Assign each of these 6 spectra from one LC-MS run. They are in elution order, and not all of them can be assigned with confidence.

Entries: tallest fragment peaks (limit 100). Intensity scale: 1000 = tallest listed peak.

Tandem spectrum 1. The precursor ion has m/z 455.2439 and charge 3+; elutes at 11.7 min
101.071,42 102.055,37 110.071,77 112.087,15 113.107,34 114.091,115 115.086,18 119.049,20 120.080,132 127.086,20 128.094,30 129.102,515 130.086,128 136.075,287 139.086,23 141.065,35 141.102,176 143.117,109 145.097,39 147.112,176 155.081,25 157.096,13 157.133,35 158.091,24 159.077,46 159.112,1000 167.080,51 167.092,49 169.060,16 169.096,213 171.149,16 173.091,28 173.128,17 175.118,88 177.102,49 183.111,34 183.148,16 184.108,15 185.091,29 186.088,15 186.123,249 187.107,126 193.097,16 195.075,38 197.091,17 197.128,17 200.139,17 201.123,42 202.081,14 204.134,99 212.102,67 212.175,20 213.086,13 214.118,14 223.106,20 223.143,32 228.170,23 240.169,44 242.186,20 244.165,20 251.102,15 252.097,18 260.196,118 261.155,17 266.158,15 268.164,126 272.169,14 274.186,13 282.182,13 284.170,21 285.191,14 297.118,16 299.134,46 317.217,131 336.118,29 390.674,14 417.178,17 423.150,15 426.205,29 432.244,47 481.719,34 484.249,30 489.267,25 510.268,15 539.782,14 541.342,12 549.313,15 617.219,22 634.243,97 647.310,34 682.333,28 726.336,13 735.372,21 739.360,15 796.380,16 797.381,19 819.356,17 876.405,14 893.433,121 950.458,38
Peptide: SVVK[+57.0215]PNSYGDIK - 65%; [+57.0215]-SVVKPNSYGDIK - 10%
Interpreted peaks under the best match:
159.112 a2
129.102 y1-18
136.075 imm(Y)
169.096 b2-18
147.112 y1
130.086 y1-17
268.164 b3-18
187.107 b2
893.433 y8
260.196 y2
634.243 int(PNSYGD)
432.244 y4
299.134 int(PNS)
484.249 int(K[+57.0215]PNS)
336.118 int(YGD)
682.333 y6
242.186 y2-18
796.380 y7
423.150 int(SYGD)
539.782 y9(2+)
876.405 y8-17

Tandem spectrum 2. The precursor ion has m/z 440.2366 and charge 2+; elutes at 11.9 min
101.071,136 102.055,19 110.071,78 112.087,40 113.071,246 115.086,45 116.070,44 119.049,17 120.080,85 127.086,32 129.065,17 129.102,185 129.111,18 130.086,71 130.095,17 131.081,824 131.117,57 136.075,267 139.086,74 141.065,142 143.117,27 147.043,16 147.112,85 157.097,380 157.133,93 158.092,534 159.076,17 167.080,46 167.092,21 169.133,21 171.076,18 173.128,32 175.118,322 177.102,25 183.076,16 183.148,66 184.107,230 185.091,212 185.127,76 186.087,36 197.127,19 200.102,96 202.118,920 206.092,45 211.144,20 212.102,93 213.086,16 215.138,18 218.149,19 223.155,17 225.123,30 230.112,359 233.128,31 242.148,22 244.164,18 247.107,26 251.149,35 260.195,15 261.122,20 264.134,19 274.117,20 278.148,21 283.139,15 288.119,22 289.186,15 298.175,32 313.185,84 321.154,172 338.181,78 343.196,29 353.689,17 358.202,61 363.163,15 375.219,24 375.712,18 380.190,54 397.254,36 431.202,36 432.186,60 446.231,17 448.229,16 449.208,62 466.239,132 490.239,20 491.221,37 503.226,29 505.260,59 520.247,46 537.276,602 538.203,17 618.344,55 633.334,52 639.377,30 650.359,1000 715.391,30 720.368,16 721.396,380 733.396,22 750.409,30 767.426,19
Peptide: [+57.0215]-TALAQYR - 85%
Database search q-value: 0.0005 | Residues whose order the peaks leave open: none
Interpreted peaks:
650.359 y5
202.118 a2
131.081 a1
537.276 y4
158.092 y1-17
721.396 y6
230.112 b2
175.118 y1
136.075 imm(Y)
321.154 y2-17
101.071 imm(Q)
466.239 y3
200.102 int(AQ)
212.102 b2-18
157.133 int(AL-28)
313.185 int(LAQ)
338.181 y2
185.127 int(AL)
449.208 y3-17
633.334 y5-17
520.247 y4-17
112.087 imm(R-17)
343.196 b3
159.076 b1
448.229 y3-18
363.163 int(AQY)

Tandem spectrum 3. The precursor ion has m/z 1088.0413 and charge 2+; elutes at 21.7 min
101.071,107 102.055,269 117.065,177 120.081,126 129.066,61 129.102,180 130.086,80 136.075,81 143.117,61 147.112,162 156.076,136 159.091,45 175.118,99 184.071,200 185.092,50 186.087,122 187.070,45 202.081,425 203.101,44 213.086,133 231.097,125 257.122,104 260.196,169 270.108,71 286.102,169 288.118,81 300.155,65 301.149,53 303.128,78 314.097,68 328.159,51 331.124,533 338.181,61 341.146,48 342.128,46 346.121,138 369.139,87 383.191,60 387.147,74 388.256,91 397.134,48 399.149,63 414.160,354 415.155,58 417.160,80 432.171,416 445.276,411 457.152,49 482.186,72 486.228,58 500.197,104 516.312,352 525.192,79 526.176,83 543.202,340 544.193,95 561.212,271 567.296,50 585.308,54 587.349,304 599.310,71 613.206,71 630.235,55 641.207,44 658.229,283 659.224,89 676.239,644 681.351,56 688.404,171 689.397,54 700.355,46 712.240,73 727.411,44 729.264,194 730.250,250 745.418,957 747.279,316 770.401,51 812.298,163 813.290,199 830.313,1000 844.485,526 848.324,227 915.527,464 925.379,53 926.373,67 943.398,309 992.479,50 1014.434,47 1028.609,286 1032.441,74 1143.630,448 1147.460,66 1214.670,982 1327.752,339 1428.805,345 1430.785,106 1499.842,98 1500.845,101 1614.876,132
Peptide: [+57.0215]-SGETEDATIADLAVGTAAGQIK - 75%
Interpreted peaks:
830.313 b8-18
1214.670 y13
745.418 y8
676.239 b6
331.124 b3
844.485 y9
915.527 y10
1143.630 y12
202.081 b2
432.171 b4
445.276 y4
414.160 b4-18
516.312 y5
1428.805 y15
543.202 b5-18
1327.752 y14
747.279 b7
943.398 b9-18
587.349 y6
1028.609 y11
658.229 b6-18
561.212 b5
102.055 imm(E)
848.324 b8
184.071 b2-18
729.264 b7-18
129.102 y1-18
117.065 a1
260.196 y2
147.112 y1
346.121 int(TED)
213.086 int(ET-18)
1614.876 y17
231.097 int(ET)
186.087 int(GQ)
101.071 imm(Q)
257.122 int(AGQ)
1500.845 y16+i
1499.842 y16
388.256 y3
288.118 int(GET)
130.086 y1-17
417.160 int(GETE)
303.128 a3
1032.441 b10
270.108 int(GET-18)
300.155 int(IAD)
129.066 int(AG)
301.149 int(GTAA)
328.159 int(AAGQ)
1014.434 b10-18
187.070 int(GE)
727.411 y8-18
203.101 int(ET-28)

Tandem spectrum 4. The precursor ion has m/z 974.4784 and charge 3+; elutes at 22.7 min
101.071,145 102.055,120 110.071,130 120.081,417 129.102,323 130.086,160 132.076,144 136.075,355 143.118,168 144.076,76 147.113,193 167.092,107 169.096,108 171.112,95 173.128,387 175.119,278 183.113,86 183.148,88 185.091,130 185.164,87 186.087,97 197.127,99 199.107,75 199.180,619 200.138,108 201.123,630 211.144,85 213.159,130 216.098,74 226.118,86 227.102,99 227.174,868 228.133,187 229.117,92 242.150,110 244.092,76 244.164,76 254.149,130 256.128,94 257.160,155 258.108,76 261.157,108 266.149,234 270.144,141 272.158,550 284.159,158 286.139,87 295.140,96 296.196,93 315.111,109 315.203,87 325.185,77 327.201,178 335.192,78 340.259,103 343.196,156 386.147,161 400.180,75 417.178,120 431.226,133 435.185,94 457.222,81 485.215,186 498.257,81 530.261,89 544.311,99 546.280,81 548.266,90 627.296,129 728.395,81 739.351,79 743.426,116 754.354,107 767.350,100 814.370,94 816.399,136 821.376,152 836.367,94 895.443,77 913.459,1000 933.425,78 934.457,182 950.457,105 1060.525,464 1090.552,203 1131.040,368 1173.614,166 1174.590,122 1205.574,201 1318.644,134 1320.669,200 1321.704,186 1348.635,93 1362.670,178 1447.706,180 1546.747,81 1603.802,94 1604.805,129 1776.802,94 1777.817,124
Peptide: ILLSSM[+15.9949]PGC[+57.0215]AVTEVEIDGVLH[+57.0215]EYSTK - 90%
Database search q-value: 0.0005 | Residues whose order the peaks leave open: S4-M6, P7-V14, G18-V19, S24-T25
Interpreted peaks:
227.174 b2
199.180 a2
272.158 int(AVT)
1131.040 y20(2+)
136.075 imm(Y)
129.102 y1-18
1090.552 y9
1205.574 y10
147.113 y1
485.215 int(PGC[+57.0215]AV)
934.457 y7
1447.706 y12
386.147 int(PGC[+57.0215]A)
130.086 y1-17
821.376 y6
1318.644 y11
110.071 imm(H)
254.149 int(AVT-18)
627.296 y5
102.055 imm(E)
315.111 int(PGC[+57.0215])
340.259 b3
286.139 int(IDG)
498.257 y4
335.192 y3

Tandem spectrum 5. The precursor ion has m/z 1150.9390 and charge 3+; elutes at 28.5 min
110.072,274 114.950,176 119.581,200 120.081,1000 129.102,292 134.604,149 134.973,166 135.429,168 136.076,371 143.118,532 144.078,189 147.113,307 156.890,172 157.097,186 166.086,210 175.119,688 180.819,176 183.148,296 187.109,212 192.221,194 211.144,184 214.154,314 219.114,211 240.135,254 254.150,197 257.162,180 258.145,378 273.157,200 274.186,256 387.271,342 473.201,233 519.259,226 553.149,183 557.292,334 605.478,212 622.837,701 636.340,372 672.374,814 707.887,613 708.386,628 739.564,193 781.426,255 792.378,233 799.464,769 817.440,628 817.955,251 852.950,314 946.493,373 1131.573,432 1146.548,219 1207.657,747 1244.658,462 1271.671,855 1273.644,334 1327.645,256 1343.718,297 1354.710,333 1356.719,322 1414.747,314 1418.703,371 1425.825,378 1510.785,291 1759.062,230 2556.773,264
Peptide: FPIGISFPAGSGLVAFAAATGVMPLDM[+15.9949]PESILVR with an M+3 precursor - 35%; FPIGISFPAGSGLVAFAAATGVM[+15.9949]PLDMPESILVR with an M+3 precursor - 20%
Interpreted peaks under the best match:
120.081 imm(F)
175.119 y1
1244.658 b13
1131.573 b12
387.271 y3
1414.747 b15
1343.718 b14
274.186 y2
257.162 y2-17

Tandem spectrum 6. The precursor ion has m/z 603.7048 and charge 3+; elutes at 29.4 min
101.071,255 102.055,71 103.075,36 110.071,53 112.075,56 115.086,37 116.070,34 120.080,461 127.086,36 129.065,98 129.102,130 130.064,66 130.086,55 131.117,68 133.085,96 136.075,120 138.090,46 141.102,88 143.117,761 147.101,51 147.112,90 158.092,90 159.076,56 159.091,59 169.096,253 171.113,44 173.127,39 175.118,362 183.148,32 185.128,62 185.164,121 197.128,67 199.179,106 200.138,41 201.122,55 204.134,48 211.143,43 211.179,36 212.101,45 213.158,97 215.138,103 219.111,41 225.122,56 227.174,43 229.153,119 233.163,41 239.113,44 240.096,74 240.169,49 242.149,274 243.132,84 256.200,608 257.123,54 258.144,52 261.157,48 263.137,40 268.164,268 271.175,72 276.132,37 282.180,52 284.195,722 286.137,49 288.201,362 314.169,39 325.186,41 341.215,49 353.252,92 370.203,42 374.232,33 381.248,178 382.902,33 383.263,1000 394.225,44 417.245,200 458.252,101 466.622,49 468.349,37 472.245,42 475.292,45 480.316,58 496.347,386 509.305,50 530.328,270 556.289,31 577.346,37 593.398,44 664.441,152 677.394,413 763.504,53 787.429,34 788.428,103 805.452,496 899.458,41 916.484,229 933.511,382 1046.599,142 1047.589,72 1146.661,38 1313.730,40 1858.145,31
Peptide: [+57.0215]-LLVLPAVLQQFIELR - 90%
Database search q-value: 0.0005 | Residues whose order the peaks leave open: none
Interpreted peaks:
383.263 b3
143.117 a1
284.195 b2
256.200 a2
805.452 y6
120.080 imm(F)
677.394 y5
496.347 b4
933.511 y7
175.118 y1
288.201 y2
242.149 int(LQ)
530.328 y4
268.164 int(PAV)
101.071 imm(Q)
169.096 int(PA)
916.484 y7-17
417.245 y3
381.248 int(VLPA)
664.441 b6
1046.599 y8
185.164 int(LV-28)
788.428 y6-17
215.138 int(IE-28)
458.252 y7-18(2+)
213.158 int(LV)
158.092 y1-17
141.102 int(PA-28)
243.132 int(IE)
271.175 y2-17
102.055 imm(E)
225.122 int(IE-18)
257.123 int(QQ)
763.504 b7
282.180 int(LPA)
509.305 y13(3+)
341.215 int(VLQ)
261.157 int(FI)
593.398 b5
394.225 y6-18(2+)
171.113 b1
211.143 int(LP)
233.163 int(FI-28)
276.132 int(QF)
468.349 a4
183.148 int(LP-28)

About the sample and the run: Proteins were proteolysed with trypsin. The measurements used Q Exactive HF as the mass spectrometer and HCD for fragmentation.